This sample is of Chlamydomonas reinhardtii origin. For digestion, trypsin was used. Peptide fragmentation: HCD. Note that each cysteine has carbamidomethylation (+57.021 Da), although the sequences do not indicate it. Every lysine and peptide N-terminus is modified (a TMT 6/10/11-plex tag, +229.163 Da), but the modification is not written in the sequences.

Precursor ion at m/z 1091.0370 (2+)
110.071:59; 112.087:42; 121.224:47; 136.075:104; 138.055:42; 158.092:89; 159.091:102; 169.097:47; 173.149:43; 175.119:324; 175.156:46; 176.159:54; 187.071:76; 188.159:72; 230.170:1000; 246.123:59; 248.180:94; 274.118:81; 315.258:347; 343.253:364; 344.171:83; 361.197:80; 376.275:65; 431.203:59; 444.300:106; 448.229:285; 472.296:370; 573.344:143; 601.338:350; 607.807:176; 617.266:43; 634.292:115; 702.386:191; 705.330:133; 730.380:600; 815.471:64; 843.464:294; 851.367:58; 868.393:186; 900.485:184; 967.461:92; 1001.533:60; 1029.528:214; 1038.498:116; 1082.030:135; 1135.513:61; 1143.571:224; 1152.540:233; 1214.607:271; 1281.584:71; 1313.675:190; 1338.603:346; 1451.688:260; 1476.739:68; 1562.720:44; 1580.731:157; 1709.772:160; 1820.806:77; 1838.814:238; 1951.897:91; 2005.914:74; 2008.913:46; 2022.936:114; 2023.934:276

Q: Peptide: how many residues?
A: Length: 17 residues.

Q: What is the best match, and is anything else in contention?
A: IEEELGENAVYAGESWR
Posterior probability: 99%
Next best: none in contention

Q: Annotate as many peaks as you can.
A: 230.170: tag ion; 730.380: b4; 472.296: b2; 343.253: b1; 601.338: b3; 315.258: a1; 1338.603: y12; 175.119: y1; 843.464: b5; 448.229: y3; 1214.607: b9; 1451.688: y13; 1838.814: y16; 1152.540: y10; 1143.571: b8; 1029.528: b7; 702.386: a4; 1313.675: b10; 868.393: y7; 900.485: b6; 1709.772: y15; 1580.731: y14; 573.344: a3; 1082.030: p-H2O^2+; 705.330: y6; 1038.498: y9; 634.292: y5; 444.300: a2; 136.075: immonium Y; 159.091: immonium W; 967.461: y8; 158.092: y1-NH3; 344.171: y2-NH3; 274.118: internal-SW; 361.197: y2; 1820.806: y16-H2O; 187.071: internal-GE; 1281.584: y11; 1476.739: b11; 815.471: a5; 1135.513: y10-NH3; 1001.533: a7; 431.203: y3-NH3; 246.123: internal-SW-CO; 851.367: y7-NH3; 1562.720: y14-H2O; 617.266: y5-NH3; 112.087: immonium R-NH3

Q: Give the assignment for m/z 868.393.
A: m/z 868.393 is identified as y7, representing the last 7 residues (YAGESWR), charge 1+.